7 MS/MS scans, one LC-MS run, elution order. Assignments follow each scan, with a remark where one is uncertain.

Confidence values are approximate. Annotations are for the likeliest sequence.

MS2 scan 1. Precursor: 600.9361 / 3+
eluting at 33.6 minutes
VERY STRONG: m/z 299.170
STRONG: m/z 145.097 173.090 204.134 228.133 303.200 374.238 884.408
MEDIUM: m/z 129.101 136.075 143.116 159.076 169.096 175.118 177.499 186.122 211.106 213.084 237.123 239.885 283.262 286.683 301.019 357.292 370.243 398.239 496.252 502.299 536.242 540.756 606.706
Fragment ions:
136.075	imm Y
145.097	a2
173.090	b2
175.118	y1
496.252	y4
884.408	y8
Peptide matches:
- TATYEDHVTTADGTYR (confidence 80%)
Observed mass: 1799.786 Da

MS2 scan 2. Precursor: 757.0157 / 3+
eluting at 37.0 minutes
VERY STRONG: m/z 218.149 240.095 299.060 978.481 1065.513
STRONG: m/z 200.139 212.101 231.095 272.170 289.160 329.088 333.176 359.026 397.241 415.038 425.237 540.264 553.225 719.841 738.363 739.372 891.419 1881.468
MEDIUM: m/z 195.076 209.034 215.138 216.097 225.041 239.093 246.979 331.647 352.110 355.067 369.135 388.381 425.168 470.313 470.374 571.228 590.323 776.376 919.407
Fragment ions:
240.095	b2-H2O
369.135	b3-H2O
571.228	b5-H2O
719.841	y13²⁺
776.376	y14²⁺
891.419	y16²⁺
978.481	y8
1065.513	y9
Peptide matches:
- EQETTEIGSTQSPSFDEQKK (confidence 90%)
Molecular formula: C94H149N25O40; Calculated mass: 2268.0394 Da; Precursor error: -6.2 ppm; Organism: Nitrospira moscoviensis; Observed mass: 2268.025 Da; Order not fixed by the main ion series: E1-T4, T5-E6, G8-Q11, P13-K20

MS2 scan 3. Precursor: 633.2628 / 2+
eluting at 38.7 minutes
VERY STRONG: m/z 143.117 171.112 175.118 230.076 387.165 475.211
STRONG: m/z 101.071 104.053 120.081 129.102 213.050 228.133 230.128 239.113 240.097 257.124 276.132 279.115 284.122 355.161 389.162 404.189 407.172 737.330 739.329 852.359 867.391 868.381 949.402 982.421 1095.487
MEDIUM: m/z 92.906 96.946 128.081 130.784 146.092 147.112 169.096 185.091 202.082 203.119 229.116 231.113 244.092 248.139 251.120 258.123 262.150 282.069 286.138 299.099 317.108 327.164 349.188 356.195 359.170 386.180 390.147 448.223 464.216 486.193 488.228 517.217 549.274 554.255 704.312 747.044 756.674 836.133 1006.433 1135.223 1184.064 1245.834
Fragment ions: none made
Peptide matches: no confident match
Observed mass: 1264.511 Da

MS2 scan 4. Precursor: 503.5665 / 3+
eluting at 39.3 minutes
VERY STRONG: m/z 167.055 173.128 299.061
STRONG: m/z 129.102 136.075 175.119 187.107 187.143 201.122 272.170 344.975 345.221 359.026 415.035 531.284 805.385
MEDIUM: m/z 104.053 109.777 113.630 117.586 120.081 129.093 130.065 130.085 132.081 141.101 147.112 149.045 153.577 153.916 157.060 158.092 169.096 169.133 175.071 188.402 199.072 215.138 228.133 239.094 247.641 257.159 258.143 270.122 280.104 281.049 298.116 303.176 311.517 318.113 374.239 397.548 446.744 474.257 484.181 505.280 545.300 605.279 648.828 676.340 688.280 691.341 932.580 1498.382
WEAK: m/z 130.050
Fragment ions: none made
Peptide matches: no reliable match
Observed mass: 1507.678 Da

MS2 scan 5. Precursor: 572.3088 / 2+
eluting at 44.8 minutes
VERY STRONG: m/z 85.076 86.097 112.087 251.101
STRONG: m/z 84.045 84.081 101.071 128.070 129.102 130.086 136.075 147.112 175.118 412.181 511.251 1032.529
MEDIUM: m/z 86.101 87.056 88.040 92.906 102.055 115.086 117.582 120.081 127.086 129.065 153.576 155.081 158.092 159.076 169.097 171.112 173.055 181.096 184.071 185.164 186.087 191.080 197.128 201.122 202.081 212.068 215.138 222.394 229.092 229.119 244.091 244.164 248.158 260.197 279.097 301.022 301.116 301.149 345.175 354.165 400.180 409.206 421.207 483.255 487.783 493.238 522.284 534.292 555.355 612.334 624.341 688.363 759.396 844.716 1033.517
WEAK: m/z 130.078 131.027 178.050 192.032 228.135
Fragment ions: none made
Peptide matches: unknown
Observed mass: 1142.603 Da

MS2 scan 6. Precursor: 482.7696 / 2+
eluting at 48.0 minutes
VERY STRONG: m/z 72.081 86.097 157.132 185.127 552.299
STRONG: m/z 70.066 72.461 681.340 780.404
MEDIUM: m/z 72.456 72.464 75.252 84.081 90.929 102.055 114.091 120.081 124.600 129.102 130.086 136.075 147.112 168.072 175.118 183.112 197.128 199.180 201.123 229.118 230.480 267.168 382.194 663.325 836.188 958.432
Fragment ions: none made
Peptide matches: unassigned
Observed mass: 963.525 Da

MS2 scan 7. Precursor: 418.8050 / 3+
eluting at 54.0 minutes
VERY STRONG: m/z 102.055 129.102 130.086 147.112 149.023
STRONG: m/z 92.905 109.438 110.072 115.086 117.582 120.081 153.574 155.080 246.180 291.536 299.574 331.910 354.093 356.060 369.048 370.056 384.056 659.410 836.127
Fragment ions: none made
Peptide matches: unassigned
Observed mass: 1253.393 Da

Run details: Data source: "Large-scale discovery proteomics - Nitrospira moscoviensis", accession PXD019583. Sample organism: Nitrospira moscoviensis. Recorded for this sample: run type: fraction series; strain: M-1; genome: NZ_CP011801.1; material: cells; medium: NOB mineral salts medium with nitrite; setting: membrane bioreactor, steady state; extract: soluble protein fraction, high pH reversed-phase fractionated; fraction: high pH fraction 2. Protein digestion was performed with trypsin. Instrument used: Q Exactive.